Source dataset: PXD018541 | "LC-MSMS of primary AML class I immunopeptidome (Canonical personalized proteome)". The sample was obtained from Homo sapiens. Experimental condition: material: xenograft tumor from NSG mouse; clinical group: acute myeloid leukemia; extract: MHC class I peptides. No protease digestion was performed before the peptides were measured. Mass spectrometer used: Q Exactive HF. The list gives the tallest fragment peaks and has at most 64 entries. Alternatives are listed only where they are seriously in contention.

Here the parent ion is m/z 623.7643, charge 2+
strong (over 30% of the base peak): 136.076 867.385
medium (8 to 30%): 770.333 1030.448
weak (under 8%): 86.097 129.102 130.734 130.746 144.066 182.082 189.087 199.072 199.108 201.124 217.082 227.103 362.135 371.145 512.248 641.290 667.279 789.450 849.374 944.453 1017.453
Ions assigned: 182.082 is y1 +Y, 512.248 is y4 +SRS, 641.290 is y5 +E, 770.333 is y6 +E, 867.385 is y7 +P, 1030.448 is y8 +Y, 217.082 is b2 +DT, 849.374 is y7-H2O, 199.072 is b2-H2O, 362.135 is b3-H2O, 189.087 is a2, 199.108 is internal PE-CO, 227.103 is internal PE, 136.076 is imm. Y
Likeliest peptide: DTYPEESRSY (confidence 0.99)
PTMs: none
Molecular formula: C53H75N13O22
Mass error: -0.7 ppm
Explained intensity: 91%
Taxon: Homo sapiens
Neutral mass: 1245.514 Da
Order not fixed by the main ion series: D1-T2, S7-S9